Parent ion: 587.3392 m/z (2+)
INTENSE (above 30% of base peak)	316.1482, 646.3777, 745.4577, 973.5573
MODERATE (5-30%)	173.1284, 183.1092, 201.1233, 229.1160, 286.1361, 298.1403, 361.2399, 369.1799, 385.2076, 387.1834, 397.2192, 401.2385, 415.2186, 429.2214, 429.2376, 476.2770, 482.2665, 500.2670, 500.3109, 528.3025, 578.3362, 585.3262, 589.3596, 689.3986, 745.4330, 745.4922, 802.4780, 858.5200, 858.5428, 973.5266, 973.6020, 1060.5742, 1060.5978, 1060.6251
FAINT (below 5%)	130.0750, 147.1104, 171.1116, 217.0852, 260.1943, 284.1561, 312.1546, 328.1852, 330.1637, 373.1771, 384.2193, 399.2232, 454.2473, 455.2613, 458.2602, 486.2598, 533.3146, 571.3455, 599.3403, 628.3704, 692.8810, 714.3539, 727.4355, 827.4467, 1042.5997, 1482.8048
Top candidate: LSDLVGLDTLK 0.99
Modifications: none | Formula: C52H92N12O18 | Calculated mass: 1172.6653 Da | Precursor mass error: -1.2 ppm | Bonds covered: 10 of 10
Assigned peaks: 147.1104 y1; 171.1116 int(GL); 173.1284 a2; 183.1092 b2-H2O; 201.1233 b2; 260.1943 y2; 298.1403 b3-H2O; 312.1546 int(LDT-H2O); 316.1482 b3; 328.1852 int(DLV); 330.1637 int(LDT); 361.2399 y3; 385.2076 int(DLVG); 401.2385 a4; 415.2186 int(SDLV); 429.2376 b4; 458.2602 y4-H2O; 476.2770 y4; 500.3109 a5; 528.3025 b5; 571.3455 y5-H2O; 578.3362 p-H2O²⁺; 585.3262 b6; 589.3596 y5; 628.3704 y6-H2O; 646.3777 y6; 727.4355 y7-H2O; 745.4577 y7; 858.5200 y8; 973.5573 y9; 1060.5978 y10

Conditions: Conditions of this sample: organism: Mycobacterium bovis BCG; medium: Sauton medium; extract: SDS-PAGE gel band, in-gel trypsin digest. Digest: trypsin. Measured on TripleTOF 5600.